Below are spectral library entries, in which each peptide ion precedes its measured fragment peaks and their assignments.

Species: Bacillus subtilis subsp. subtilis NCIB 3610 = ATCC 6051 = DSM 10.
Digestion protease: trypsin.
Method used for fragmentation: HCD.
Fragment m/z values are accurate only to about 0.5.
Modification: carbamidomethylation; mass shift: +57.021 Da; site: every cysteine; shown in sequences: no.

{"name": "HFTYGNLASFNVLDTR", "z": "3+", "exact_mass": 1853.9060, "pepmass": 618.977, "mzs": [207.12, 235.10, 257.16, 258.15, 259.16, 262.07, 276.22, 277.24, 285.11, 286.12, 303.88, 324.19, 349.15, 360.94, 386.21, 391.17, 395.03, 403.31, 408.99, 417.52, 452.99, 478.74, 487.33, 488.21, 504.23, 505.20, 538.37, 547.00, 549.18, 601.13, 603.29, 604.25, 606.19, 607.24, 613.25, 700.29, 702.22, 703.22, 717.32, 718.37, 719.43, 720.21, 721.19, 722.17, 805.20, 806.35, 816.36, 833.33, 834.28, 864.38, 865.41, 904.32, 905.39, 934.42, 935.49, 951.46, 952.44, 953.52, 973.36, 974.40, 991.32, 1005.47, 1022.46, 1023.46], "intensities": [16, 8, 10, 8, 6, 13, 100, 12, 22, 6, 8, 6, 7, 13, 8, 22, 9, 8, 7, 19, 7, 6, 9, 8, 43, 15, 7, 9, 12, 6, 24, 7, 14, 8, 5, 7, 7, 5, 40, 24, 7, 85, 48, 10, 7, 5, 7, 25, 20, 18, 12, 10, 8, 8, 5, 53, 36, 10, 12, 15, 6, 5, 13, 15], "ann": ["", "", "a(2)", "", "", "", "y(2)", "", "b(2)", "", "", "", "", "", "b(3)", "y(3)", "", "", "", "", "", "", "", "", "y(4)", "y(4) M+1", "", "", "b(4)", "", "y(5)", "y(5) M+1", "b(5)", "", "", "y(6)-NH3", "b(6)-H2O", "", "y(6)", "y(6) M+1", "", "b(6)", "b(6) M+1", "", "", "", "b(7)-NH3", "b(7)", "", "y(7)", "y(7) M+1", "b(8)", "", "y(8)-NH3", "y(8)-NH3 M+1", "y(8)", "y(8) M+1", "", "b(9)-H2O", "b(9)-NH3", "b(9)", "y(9)-NH3", "y(9)", ""]}
Certainty: very strong, 99%

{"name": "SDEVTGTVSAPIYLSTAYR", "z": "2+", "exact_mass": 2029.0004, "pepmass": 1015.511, "mzs": [201.08, 203.10, 213.20, 218.32, 229.06, 240.17, 242.10, 245.02, 266.18, 274.23, 284.13, 298.06, 302.18, 311.01, 312.12, 313.19, 331.12, 332.08, 333.07, 341.16, 343.98, 359.24, 374.05, 385.01, 403.04, 409.18, 428.08, 431.09, 444.07, 453.58, 472.13, 499.23, 508.22, 510.28, 514.17, 515.22, 527.17, 532.19, 553.60, 555.06, 568.98, 571.23, 573.11, 583.23, 589.18, 591.18, 597.21, 600.98, 627.07, 654.20, 672.12, 684.32, 690.17, 710.43, 771.23, 848.36, 873.19, 885.06, 1011.50, 1037.64, 1083.51, 1084.51, 1154.59, 1155.56], "intensities": [19, 23, 12, 9, 12, 13, 14, 8, 10, 11, 17, 8, 8, 10, 10, 8, 12, 83, 10, 15, 10, 8, 10, 8, 16, 13, 9, 23, 10, 13, 14, 9, 9, 9, 15, 8, 8, 10, 9, 11, 10, 12, 14, 10, 10, 10, 19, 8, 11, 11, 32, 8, 17, 9, 16, 9, 17, 8, 8, 9, 100, 34, 49, 18], "ann": ["", "b(2)", "", "", "", "", "", "", "", "", "", "", "", "", "", "", "", "b(3)", "", "", "", "", "", "", "a(4)", "y(3)", "", "b(4)", "", "", "", "", "", "y(4)", "b(5)-H2O", "", "", "b(5)", "", "", "", "b(6)-H2O", "", "", "b(6)", "", "y(5)", "", "", "", "b(7)-H2O", "", "b(7)", "y(6)", "b(8)-H2O", "a(9)", "", "", "", "", "y(9)", "y(9) M+1", "y(10)", "y(10) M+1"]}
Certainty: very strong, 99%

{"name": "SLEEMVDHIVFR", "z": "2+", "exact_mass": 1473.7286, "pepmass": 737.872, "mzs": [201.07, 213.08, 219.24, 231.15, 245.13, 259.07, 260.11, 262.16, 277.00, 284.14, 288.20, 322.19, 330.18, 331.20, 344.16, 361.22, 376.50, 421.32, 441.15, 459.11, 460.19, 461.24, 472.84, 481.88, 486.18, 508.73, 534.21, 573.14, 607.27, 608.23, 609.30, 628.58, 637.82, 660.09, 671.28, 672.28, 720.27, 721.33, 759.29, 786.34, 817.33, 834.39, 835.41, 858.42, 859.55, 867.99, 885.58, 921.41, 922.75, 924.25, 932.27, 933.01, 944.36, 945.47, 968.29, 1016.48, 1017.41, 1036.50, 1037.45, 1038.41, 1043.49, 1044.44, 1145.63, 1150.51], "intensities": [37, 24, 12, 13, 11, 56, 15, 19, 18, 13, 12, 17, 36, 12, 14, 33, 13, 26, 12, 31, 43, 22, 12, 13, 12, 22, 18, 12, 100, 55, 20, 11, 26, 12, 54, 12, 24, 20, 14, 55, 11, 12, 11, 21, 12, 26, 49, 20, 36, 13, 16, 11, 17, 16, 84, 27, 12, 23, 21, 11, 14, 21, 26, 11], "ann": ["b(2)", "", "", "", "", "", "", "", "", "", "", "y(2)", "b(3)", "", "", "", "", "y(3)", "b(4)-H2O", "b(4)", "", "", "", "", "", "y(8)^2", "y(4)", "", "", "", "", "", "y(10)^2", "", "y(5)", "y(5) M+1", "", "", "", "y(6)", "", "", "", "", "", "", "y(7)", "", "", "", "", "", "", "", "", "y(8)", "y(8) M+1", "b(9)-H2O", "", "", "", "", "y(9)", ""]}
Certainty: very strong, 99%